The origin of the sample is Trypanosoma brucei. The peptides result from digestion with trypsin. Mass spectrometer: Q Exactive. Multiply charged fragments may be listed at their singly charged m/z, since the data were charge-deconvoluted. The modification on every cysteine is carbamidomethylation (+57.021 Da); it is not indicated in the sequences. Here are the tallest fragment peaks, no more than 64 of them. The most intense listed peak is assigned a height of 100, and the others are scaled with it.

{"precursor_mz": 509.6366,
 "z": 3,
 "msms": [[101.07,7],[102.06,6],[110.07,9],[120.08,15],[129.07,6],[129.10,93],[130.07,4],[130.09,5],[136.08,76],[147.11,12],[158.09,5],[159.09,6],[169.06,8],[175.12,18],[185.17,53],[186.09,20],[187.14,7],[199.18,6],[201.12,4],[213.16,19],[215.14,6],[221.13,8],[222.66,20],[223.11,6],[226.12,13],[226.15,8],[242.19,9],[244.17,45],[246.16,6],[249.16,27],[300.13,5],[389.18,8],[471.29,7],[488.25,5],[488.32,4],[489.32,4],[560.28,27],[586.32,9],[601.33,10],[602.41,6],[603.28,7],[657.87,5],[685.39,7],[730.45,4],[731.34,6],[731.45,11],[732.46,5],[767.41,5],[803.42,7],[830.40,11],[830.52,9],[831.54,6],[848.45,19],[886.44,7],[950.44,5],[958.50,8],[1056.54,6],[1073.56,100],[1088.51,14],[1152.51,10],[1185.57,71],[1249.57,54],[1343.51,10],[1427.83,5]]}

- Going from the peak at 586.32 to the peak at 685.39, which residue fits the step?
  The spacing comes out at 99.07. That corresponds to valine (V), residue mass 99.07.

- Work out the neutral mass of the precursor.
  Applying (m/z − 1.00728) × 3 yields 1525.888 Da.

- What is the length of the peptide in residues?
  Peptide length = 13 residues.

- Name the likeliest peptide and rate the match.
  VLLKPQYVDQVPK (99%)

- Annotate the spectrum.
  immonium Q 101.07 | y(1)-H2O 129.10 | y(1)-NH3 130.09 | immonium Y 136.08 | y(1) 147.11 | a(2) 185.17 | b(2) 213.16 | y(2)-H2O 226.15 | y(2) 244.17 | int. PQY 389.18 | y(4) 471.29 | int. PQYV 488.25 | y(5) 586.32 | int. PQYVD 603.28 | y(11) 2+ 657.87 | y(6) 685.39 | int. PQYVDQ 731.34 | y(7) 848.45 | y(8)-H2O 958.50 | y(9)-NH3 1056.54 | y(9) 1073.56 | y(12) 1427.83

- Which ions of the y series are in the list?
  y1, y2, y4, y5, y6, y7, y9, y11 and y12.

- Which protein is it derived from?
  Ribonuclease L inhibitor, putative (Tb10.70.6290, Q38C78), residues 175 to 187.

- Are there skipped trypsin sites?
  No.

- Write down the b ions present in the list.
  b2.